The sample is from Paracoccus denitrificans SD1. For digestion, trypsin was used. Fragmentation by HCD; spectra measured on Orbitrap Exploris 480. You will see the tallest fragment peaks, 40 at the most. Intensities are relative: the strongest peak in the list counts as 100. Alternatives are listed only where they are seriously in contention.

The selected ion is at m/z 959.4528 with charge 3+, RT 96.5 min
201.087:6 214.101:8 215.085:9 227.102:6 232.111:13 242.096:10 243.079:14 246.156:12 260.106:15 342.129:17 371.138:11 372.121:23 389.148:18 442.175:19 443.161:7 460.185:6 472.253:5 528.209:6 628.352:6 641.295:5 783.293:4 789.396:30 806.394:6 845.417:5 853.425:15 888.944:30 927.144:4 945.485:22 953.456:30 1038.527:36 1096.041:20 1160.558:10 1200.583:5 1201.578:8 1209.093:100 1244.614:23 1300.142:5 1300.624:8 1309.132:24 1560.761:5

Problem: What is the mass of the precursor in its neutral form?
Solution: From (m/z − 1.00728) × 3 we get 2875.337 Da.

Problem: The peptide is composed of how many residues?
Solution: Peptide length = 23 residues.

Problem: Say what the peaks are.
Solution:
246.156 y2 +AR
472.253 y4 +PE
628.352 y5 +R
789.396 y12++
853.425 y13++ +Q
888.944 y14++ +A
945.485 y15++ +L
1038.527 y16++ +W
1096.041 y17++ +D
1160.558 y18++ +E
1209.093 y19++ +P
1244.614 y20++ +A
1309.132 y21++ +E
260.106 b2 +QM
389.148 b3 +E
460.185 b4 +A
1200.583 y9-H2O
1201.578 y9-NH3
1560.761 y12-NH3
242.096 b2-H2O
243.079 b2-NH3
371.138 b3-H2O
372.121 b3-NH3
442.175 b4-H2O
443.161 b4-NH3
783.293 b7-H2O
232.111 a2
953.456 precursor-H2O+++
201.087 int(EA)
227.102 int(PE)
342.129 int(PED)
528.209 int(PEDW)
641.295 int(PEDWL)

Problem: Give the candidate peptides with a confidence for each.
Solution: QMEAPEDWLAQPYVWQFERPEAR [99%]

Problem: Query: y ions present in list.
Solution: y2, y4, y5, y12, y13, y14, y15, y16, y17, y18, y19, y20 and y21.